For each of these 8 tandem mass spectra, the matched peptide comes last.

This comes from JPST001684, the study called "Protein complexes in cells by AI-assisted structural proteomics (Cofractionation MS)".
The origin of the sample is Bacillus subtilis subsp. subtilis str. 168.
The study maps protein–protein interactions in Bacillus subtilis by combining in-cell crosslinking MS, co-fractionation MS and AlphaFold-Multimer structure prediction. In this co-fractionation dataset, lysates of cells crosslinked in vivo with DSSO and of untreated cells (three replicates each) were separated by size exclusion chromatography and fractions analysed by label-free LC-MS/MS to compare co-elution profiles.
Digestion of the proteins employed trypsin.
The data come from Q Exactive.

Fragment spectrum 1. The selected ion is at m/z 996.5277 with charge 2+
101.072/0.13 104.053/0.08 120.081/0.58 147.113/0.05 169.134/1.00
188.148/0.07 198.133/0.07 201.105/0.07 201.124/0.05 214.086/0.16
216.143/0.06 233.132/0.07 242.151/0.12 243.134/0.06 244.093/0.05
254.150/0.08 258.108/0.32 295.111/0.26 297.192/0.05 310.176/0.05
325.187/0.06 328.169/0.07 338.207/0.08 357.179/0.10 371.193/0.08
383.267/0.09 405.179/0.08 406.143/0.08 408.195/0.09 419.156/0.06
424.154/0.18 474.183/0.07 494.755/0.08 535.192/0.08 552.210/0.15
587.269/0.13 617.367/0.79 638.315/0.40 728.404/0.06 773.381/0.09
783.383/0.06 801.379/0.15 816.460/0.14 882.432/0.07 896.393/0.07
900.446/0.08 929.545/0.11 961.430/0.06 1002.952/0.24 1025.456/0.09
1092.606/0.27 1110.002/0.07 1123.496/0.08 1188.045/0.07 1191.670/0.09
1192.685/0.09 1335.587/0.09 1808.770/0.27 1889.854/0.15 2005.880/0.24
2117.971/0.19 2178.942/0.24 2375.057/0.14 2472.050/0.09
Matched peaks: y1 +K = 147.113 | y2 +Y = 310.176 | y5 +PPL = 617.367 | y7 +AQ = 816.460 | y8 +I = 929.545 | y9 +Y = 1092.606 | y10 +V = 1191.670 | b3 +[Gln->pyro-Glu]-QII = 338.207 | b6 +ENG = 638.315 | b7 +Y = 801.379 | b8 +V = 900.446 | y6-NH3 = 728.404 | b8-H2O = 882.432 | a7 = 773.381 | internal IEN = 357.179 | imm. Q = 101.072
Assignment: [Gln->pyro-Glu]-QIIENGYVYIAQPPLYK
Conf.: very strong
Could also be: none
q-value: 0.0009; Observed mass: 1991.041 Da; Order not shown by the fragments: Q1-I3, E4-G6, A11-Q12, P13-L15

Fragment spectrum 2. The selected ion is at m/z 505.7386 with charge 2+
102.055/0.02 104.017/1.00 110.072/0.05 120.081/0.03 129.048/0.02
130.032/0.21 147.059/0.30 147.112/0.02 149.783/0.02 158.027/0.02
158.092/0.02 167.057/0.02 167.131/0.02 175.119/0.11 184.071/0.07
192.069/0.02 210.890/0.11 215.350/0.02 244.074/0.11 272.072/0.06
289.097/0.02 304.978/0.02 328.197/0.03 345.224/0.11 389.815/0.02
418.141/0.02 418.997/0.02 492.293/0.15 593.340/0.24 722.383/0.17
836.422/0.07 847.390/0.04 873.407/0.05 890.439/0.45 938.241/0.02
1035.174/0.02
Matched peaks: y1 +R = 175.119 | y3 +GL = 345.224 | y4 +F = 492.293 | y5 +T = 593.340 | y6 +E = 722.383 | y7 +N = 836.422 | b2 +C[+71.0371]N = 289.097 | b3 +E = 418.141 | y1-NH3 = 158.092 | y3-NH3 = 328.197 | b2-NH3 = 272.072 | a1 = 147.059 | imm. E = 102.055 | imm. F = 120.081
Assignment: C[+71.0371]NETFGLR
Conf.: strong
Could also be: none
Observed mass: 1009.463 Da

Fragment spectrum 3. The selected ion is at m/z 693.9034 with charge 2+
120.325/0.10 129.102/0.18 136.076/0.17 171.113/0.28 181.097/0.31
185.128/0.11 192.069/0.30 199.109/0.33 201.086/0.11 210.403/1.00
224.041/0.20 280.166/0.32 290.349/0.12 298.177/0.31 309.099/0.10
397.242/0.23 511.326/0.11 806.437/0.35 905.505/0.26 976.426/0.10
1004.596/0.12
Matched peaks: y7 = 806.437 | y8 +V = 905.505 | y9 +V = 1004.596 | b2 +IA = 185.128 | y1-H2O = 129.102 | imm. Y = 136.076
Assignment: IAPTVVIPYNTAK
Conf.: strong
Could also be: none
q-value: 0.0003; Observed mass: 1385.792 Da; Order not shown by the fragments: I1-A2, P3-T4, I7-K13

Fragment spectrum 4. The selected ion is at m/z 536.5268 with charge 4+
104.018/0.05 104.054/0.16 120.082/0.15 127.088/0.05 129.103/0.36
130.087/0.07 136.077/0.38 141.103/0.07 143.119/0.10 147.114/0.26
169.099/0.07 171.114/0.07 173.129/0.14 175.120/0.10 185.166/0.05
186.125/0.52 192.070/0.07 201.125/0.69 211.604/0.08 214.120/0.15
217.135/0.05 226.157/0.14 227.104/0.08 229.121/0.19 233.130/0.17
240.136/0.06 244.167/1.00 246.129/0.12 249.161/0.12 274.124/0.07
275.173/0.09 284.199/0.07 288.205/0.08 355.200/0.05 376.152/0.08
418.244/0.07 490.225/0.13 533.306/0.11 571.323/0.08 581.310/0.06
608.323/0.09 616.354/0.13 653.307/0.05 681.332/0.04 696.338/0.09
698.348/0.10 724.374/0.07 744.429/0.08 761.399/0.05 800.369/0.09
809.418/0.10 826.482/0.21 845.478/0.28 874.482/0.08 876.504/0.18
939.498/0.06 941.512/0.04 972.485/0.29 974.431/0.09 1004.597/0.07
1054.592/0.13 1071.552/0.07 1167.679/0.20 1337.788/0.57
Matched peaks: y1 +K = 147.114 | y2 +P = 244.167 | y8 = 939.498 | y10++ +YL = 608.323 | b2 +LG = 171.114 | b3 +I = 284.199 | b7 = 698.348 | y1-H2O = 129.103 | y1-NH3 = 130.087 | y2-H2O = 226.157 | b7-NH3 = 681.332 | a2 = 143.119 | imm. M = 104.054 | imm. Y = 136.077
Assignment: LGINGENMVYLDLSHKDPK
Conf.: strong
Could also be: none
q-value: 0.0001; Observed mass: 2142.078 Da; Order not shown by the fragments: L1-G2, N4-N7, M8-V9, Y10-L11, D12-D17

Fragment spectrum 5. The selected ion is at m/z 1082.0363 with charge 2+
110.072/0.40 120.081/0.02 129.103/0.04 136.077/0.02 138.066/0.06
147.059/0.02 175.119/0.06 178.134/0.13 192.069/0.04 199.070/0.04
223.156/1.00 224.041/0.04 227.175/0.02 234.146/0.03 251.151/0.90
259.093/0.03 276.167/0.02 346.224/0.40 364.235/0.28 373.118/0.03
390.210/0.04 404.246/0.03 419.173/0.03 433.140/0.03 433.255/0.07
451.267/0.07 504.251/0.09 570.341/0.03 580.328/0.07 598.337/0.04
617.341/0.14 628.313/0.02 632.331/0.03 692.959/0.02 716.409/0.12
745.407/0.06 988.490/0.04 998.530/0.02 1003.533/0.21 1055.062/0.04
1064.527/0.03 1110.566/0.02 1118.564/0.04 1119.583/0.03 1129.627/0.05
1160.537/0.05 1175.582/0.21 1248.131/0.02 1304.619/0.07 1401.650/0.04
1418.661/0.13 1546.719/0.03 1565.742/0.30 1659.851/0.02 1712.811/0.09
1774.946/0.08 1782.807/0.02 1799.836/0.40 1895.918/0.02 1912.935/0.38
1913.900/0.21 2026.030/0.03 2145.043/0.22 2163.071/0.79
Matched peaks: y1 +R = 175.119 | y2 +T = 276.167 | y3 +N = 390.210 | y4 +N = 504.251 | y5 +L = 617.341 | y6 +V = 716.409 | y8 +C[+71.0371]L = 1003.533 | y9 +D = 1118.564 | y10 +G = 1175.582 | y11 +E = 1304.619 | y12 +N = 1418.661 | y13 +F = 1565.742 | y14 +F = 1712.811 | y15 +S = 1799.836 | y16 +I = 1912.935 | y17 +I = 2026.030 | b2 +HI = 251.151 | b3 +I = 364.235 | b4 +S = 451.267 | b5 +F = 598.337 | b6 +F = 745.407 | b8 +NE = 988.490 | b10 +GD = 1160.537 | b13 +C[+71.0371]LV = 1546.719 | b14 +L = 1659.851 | y12-NH3 = 1401.650 | y15-NH3 = 1782.807 | y16-NH3 = 1895.918 | b3-H2O = 346.224 | b4-H2O = 433.255 | b5-H2O = 580.328 | a2 = 223.156 | a5 = 570.341 | precursor = 2163.071 | internal II = 227.175 | imm. H = 110.072 | imm. F = 120.081
Assignment: HIISFFNEGDC[+71.0371]LVLNNTR
Conf.: strong
Could also be: none
Observed mass: 2162.058 Da

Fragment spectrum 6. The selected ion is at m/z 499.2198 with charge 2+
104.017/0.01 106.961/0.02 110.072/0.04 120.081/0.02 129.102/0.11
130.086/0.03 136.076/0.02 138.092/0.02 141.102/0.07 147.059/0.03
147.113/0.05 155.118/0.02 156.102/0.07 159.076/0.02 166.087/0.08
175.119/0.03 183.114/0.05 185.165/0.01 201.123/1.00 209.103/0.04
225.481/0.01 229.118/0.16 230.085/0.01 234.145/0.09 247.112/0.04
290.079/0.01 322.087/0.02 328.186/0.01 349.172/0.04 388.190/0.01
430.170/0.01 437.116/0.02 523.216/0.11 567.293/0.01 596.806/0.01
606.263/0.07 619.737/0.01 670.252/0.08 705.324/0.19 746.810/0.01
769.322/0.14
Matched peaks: y1 +K = 147.113 | y2 +S = 234.145 | y3 +D = 349.172 | y4 +C[+71.0371] = 523.216 | y5 +M[+15.9949] = 670.252 | y6 +V = 769.322 | b2 +DI = 229.118 | b3 +V = 328.186 | y1-H2O = 129.102 | y1-NH3 = 130.086 | y6-CH4SO = 705.324 | a2 = 201.123 | internal VM[+15.9949] = 247.112 | internal C[+71.0371]D = 290.079 | internal M[+15.9949]C[+71.0371] = 322.087 | internal M[+15.9949]C[+71.0371]D = 437.116
Assignment: DIVM[+15.9949]C[+71.0371]DSK
Conf.: strong
Could also be: none
Observed mass: 996.425 Da

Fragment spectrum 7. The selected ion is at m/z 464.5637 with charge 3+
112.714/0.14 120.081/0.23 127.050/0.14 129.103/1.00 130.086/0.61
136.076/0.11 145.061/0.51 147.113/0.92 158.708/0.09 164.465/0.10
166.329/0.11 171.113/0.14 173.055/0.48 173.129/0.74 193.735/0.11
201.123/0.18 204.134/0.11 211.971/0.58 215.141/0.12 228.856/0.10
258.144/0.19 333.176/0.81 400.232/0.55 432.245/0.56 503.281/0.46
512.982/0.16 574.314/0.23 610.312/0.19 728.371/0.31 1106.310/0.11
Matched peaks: y1 +K = 147.113 | y3 +GE = 333.176 | y4 +V = 432.245 | y5 +A = 503.281 | y6 +A = 574.314 | y12++ = 610.312 | b2 +DG = 173.055 | y1-H2O = 129.103 | y1-NH3 = 130.086 | y2-H2O = 258.144 | a2 = 145.061 | internal AV = 171.113 | internal SL-CO = 173.129 | internal SL = 201.123
Assignment: DGSLRSDSAAVGEK
Conf.: strong
Could also be: none
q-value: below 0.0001; Observed mass: 1390.669 Da; Order not shown by the fragments: D1-G2, S3-S8, G12-E13

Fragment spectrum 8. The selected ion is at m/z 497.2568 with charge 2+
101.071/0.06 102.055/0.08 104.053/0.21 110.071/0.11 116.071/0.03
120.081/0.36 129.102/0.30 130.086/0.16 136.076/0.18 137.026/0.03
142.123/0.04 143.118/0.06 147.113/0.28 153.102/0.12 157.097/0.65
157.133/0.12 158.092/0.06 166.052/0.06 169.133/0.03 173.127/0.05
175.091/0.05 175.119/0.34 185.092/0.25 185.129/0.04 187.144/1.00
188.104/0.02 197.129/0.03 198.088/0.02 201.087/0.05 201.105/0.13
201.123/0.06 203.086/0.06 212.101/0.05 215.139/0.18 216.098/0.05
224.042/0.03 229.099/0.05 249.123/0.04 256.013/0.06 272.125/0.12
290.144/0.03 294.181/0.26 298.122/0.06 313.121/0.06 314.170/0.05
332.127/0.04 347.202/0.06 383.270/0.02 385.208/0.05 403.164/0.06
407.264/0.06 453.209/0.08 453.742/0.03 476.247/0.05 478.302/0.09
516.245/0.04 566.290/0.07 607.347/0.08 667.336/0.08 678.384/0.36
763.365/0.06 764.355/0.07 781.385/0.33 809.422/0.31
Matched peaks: y1 +K = 147.113 | y2 +F = 294.181 | y3 +L = 407.264 | y4 +A = 478.302 | y5 +E = 607.347 | y6 +A = 678.384 | y7 +M = 809.422 | y8++ +P = 453.742 | b2 +SP = 185.092 | y1-H2O = 129.102 | y1-NH3 = 130.086 | b3-H2O = 298.122 | a2 = 157.097 | internal AEA = 272.125 | internal EAL = 314.170 | internal MAE = 332.127 | internal AEAL = 385.208 | internal MAEA = 403.164 | imm. E = 102.055 | imm. M = 104.053 | imm. F = 120.081
Assignment: SPMAEALFK
Conf.: very strong
Could also be: none
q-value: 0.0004; Observed mass: 992.499 Da; Order not shown by the fragments: none